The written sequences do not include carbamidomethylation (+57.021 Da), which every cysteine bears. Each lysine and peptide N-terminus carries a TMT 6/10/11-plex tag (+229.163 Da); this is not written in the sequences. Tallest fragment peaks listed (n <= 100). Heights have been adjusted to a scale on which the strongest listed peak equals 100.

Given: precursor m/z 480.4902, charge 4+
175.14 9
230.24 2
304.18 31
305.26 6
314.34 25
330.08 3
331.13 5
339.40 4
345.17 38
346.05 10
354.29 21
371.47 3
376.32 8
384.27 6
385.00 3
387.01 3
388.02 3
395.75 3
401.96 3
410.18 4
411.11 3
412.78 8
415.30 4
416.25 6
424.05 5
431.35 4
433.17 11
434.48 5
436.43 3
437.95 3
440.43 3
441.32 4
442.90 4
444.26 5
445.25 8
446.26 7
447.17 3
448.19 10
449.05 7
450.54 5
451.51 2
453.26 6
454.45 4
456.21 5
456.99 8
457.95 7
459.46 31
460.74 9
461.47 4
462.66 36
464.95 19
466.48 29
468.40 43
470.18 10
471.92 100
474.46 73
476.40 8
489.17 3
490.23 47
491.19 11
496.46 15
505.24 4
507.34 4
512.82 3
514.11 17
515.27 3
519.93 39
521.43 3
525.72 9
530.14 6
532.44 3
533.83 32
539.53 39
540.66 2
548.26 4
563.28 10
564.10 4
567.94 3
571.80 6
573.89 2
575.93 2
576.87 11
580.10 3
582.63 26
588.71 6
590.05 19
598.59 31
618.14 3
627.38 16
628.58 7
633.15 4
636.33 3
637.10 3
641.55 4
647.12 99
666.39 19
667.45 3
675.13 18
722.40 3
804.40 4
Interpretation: DEPPRAPWNHGEER
Confidence in the match: secure, 99%
Calculated mass: 1917.9285 Da | Mass error: +1.7 ppm | Backbone bonds with an ion: 9 of 13 | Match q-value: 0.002 | Protein match: YLP motif-containing protein 1 (YLPM1, P49750) | Protein's organism: Homo sapiens
Annotation:
* 175.14 = y1
* 304.18 = y2
* 433.17 = y3
* 490.23 = y4
* 627.38 = y5
* 314.34 = y5^2
* 675.13 = y11^2
* 525.72 = y13^3
* 345.17 = b1
* 448.19 = b6^2
* 590.05 = b8^2
* 647.12 = b9^2
* 582.63 = b13^3
* 491.19 = y4 13C
* 628.58 = y5 13C

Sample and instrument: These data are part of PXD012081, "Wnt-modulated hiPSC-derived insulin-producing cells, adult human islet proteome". Sampled organism(s): Homo sapiens. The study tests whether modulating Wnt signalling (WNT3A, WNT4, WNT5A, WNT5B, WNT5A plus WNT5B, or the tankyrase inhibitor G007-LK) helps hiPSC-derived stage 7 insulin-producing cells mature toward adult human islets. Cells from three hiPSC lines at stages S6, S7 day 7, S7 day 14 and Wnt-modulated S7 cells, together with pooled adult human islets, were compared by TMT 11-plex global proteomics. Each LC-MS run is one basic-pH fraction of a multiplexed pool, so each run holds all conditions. Recorded for this sample: run type: fraction series; material: hiPSC-derived pancreatic endocrine cells and adult pancreatic islets (mixed in TMT pool); extract: basic pH reversed-phase peptide fraction. Digestion of the proteins employed trypsin. MS/MS on Orbitrap Fusion, fragmentation by CID. Expect fragment mass errors of up to 0.5 m/z.